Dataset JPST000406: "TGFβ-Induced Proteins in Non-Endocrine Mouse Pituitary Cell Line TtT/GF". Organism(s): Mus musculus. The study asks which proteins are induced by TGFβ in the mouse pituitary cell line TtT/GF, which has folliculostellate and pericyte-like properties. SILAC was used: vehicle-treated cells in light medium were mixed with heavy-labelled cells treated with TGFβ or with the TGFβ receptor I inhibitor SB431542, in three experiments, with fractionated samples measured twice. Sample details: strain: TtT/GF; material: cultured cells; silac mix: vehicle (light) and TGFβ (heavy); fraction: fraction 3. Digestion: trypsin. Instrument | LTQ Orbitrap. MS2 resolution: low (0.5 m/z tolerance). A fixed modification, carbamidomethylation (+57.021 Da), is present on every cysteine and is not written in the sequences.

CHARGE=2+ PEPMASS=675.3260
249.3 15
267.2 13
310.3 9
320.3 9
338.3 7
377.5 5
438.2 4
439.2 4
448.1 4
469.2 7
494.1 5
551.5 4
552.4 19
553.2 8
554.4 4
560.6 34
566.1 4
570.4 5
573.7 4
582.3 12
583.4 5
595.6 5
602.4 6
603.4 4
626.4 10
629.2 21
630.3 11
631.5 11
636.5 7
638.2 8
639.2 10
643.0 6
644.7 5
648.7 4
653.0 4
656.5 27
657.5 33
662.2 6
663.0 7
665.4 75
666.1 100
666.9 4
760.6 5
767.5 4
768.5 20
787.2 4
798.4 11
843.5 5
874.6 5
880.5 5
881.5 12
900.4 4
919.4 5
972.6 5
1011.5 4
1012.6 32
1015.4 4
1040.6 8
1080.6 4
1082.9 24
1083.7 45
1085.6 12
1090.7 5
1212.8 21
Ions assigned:
y2 +ER[Label:13C(6)]	310.3
y3 +E	439.2
y4 +L	552.4
y6 +TD	768.5
y7 +I	881.5
y8 +M	1012.6
y9 +A	1083.7
y10 +E	1212.8
b2 +HE	267.2
b3 +A	338.3
b4 +M	469.2
b5 +I	582.3
b7 +TD	798.4
b9 +LE	1040.6
b2-H2O	249.3
b3-H2O	320.3
b6-H2O	665.4
parent-H2O 2+	666.1
b5 isotope	583.4
Candidates:
1) HEAMITDLEER[Label:13C(6)] | almost certain
Modifications: a heavy SILAC label on R11; Elemental formula: C49[13C]6H90N16O21S; Monoisotopic mass: 1348.6388 Da; From protein: Myosin-9 (Myh9, Q8VDD5); Species: Mus musculus; Observed mass: 1348.637 Da; Order taken from the database: T6-D7, E10-R11